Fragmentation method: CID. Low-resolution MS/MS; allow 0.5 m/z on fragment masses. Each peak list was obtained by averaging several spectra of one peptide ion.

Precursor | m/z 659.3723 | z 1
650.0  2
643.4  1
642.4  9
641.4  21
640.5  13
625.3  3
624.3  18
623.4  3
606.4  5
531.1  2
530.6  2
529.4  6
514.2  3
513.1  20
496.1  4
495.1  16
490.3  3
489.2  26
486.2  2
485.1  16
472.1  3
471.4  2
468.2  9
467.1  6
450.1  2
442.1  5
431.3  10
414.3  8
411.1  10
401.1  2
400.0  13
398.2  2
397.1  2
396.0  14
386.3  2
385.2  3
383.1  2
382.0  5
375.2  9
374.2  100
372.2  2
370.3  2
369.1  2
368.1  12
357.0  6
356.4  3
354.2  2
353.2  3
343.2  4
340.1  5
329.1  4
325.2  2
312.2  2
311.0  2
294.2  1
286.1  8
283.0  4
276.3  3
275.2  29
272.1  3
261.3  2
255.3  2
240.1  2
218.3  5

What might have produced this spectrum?
- GIDVGAK (99%)

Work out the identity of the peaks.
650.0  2 none
643.4  1 none
642.4  9 none
641.4  21 precursor-18
640.5  13 none
625.3  3 none
624.3  18 none
623.4  3 none
606.4  5 none
531.1  2 none
530.6  2 none
529.4  6 none
514.2  3 b6 iso1
513.1  20 b6
496.1  4 none
495.1  16 none
490.3  3 y5 iso1
489.2  26 y5
486.2  2 none
485.1  16 none
472.1  3 none
471.4  2 none
468.2  9 none
467.1  6 none
450.1  2 none
442.1  5 none
431.3  10 none
414.3  8 none
411.1  10 none
401.1  2 none
400.0  13 none
398.2  2 none
397.1  2 none
396.0  14 none
386.3  2 none
385.2  3 none
383.1  2 none
382.0  5 none
375.2  9 y4 iso1
374.2  100 y4
372.2  2 none
370.3  2 none
369.1  2 none
368.1  12 none
357.0  6 none
356.4  3 none
354.2  2 none
353.2  3 none
343.2  4 none
340.1  5 none
329.1  4 none
325.2  2 none
312.2  2 none
311.0  2 none
294.2  1 none
286.1  8 none
283.0  4 none
276.3  3 none
275.2  29 y3
272.1  3 none
261.3  2 none
255.3  2 none
240.1  2 none
218.3  5 none

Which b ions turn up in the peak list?
b6.